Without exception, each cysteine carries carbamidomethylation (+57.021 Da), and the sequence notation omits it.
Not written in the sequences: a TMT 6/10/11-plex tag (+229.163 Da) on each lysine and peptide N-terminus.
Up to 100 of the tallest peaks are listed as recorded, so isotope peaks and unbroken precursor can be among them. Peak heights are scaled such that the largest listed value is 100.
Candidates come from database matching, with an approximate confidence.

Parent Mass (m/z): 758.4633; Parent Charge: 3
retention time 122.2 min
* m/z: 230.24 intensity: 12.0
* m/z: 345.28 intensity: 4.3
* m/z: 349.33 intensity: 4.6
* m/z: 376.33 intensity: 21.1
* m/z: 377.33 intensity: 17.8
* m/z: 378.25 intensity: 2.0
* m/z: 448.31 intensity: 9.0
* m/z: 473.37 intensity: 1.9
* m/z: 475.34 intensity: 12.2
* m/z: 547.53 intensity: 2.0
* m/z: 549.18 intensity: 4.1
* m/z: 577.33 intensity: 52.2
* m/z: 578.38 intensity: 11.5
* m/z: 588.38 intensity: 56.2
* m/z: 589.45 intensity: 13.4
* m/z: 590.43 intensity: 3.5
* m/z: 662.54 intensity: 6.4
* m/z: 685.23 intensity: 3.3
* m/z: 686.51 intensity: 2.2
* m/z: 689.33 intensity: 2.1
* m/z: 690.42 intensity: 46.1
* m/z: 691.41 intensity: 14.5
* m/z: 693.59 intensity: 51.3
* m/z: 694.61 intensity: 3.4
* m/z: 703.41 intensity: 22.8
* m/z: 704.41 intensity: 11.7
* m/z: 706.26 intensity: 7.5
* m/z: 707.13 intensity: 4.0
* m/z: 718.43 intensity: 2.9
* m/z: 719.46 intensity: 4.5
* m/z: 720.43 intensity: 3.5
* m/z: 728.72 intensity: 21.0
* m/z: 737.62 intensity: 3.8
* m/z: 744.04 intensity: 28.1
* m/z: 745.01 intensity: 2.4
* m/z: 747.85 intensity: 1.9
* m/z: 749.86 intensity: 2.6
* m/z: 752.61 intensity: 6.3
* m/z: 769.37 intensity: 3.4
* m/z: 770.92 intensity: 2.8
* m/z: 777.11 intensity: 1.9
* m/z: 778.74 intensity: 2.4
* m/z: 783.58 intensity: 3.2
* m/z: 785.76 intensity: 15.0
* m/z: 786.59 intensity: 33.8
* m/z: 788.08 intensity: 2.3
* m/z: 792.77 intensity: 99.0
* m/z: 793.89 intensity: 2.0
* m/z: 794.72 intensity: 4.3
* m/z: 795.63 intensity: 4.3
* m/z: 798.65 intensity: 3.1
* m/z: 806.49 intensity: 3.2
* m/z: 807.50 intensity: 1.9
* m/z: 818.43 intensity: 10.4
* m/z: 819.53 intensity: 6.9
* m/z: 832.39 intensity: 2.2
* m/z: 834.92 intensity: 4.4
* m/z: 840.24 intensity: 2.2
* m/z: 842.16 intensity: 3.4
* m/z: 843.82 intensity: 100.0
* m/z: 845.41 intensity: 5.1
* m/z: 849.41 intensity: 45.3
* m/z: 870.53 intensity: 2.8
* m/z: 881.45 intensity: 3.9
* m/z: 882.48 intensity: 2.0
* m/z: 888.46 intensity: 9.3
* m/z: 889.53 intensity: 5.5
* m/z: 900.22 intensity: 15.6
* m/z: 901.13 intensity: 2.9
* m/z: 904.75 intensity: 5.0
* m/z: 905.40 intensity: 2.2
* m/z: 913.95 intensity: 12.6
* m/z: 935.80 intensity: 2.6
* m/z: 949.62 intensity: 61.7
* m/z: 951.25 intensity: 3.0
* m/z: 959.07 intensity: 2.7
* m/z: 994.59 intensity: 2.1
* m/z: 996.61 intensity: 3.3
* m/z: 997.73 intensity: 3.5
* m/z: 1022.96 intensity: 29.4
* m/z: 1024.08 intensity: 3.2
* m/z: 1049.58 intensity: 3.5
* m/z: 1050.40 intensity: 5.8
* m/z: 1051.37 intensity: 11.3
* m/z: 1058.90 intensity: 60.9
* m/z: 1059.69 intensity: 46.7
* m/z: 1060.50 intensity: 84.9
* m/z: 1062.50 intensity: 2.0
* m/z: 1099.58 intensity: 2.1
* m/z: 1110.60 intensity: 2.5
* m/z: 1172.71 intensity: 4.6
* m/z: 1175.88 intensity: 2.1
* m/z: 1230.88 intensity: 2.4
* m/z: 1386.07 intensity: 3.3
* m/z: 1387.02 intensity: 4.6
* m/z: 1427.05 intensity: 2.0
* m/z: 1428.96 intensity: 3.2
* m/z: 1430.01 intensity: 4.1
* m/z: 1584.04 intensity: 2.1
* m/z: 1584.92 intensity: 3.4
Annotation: y1 +K at 376.33, y2 +V at 475.34, y3 +I at 588.38, y4 +D at 703.41, y5 +D at 818.43, y6 +K at 1175.88, y8++ +PL at 693.59, y9++ +T at 744.04, y10 +P at 1584.04, y10++ at 792.77, y11++ +L at 849.41, y12++ +E at 913.95, b2 +FA at 448.31, b3 +E at 577.33, b4 +L at 690.42, b6 +PT at 888.46, b9++ +PLK at 728.72, b10++ +D at 785.76, b11++ +D at 843.82, b12++ +I at 900.22, b6-H2O at 870.53, a1 at 349.33, b3 13C at 578.38, y3 13C at 589.45, b4 13C at 691.41, y4 13C at 704.41, y5 13C at 819.53, b6 13C at 889.53
Proposed peptide: FAELPTPLKDDIVK [firm, 99%]
Formula: C98[13C]12H180N19[15N]3O28
Theoretical neutral mass: 2272.3651 Da
Precursor mass error: +1.3 ppm
Cleavages seen: 11 of 13
From protein: Hydroxylamine reductase (PAPYR_324, A0ABQ8UZS3)
Measured neutral mass: 2272.368 Da
Stretches of unproven order: F1-A2, P7-L8

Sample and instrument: The biological source of the sample is Paratrimastix pyriformis. The sample: material: cells; tmt channels: differential centrifugation subcellular fractions (LOPIT). The digesting enzyme was trypsin. How were the spectra acquired? On Orbitrap Fusion, using CID. MS2 resolution: low (0.5 m/z tolerance).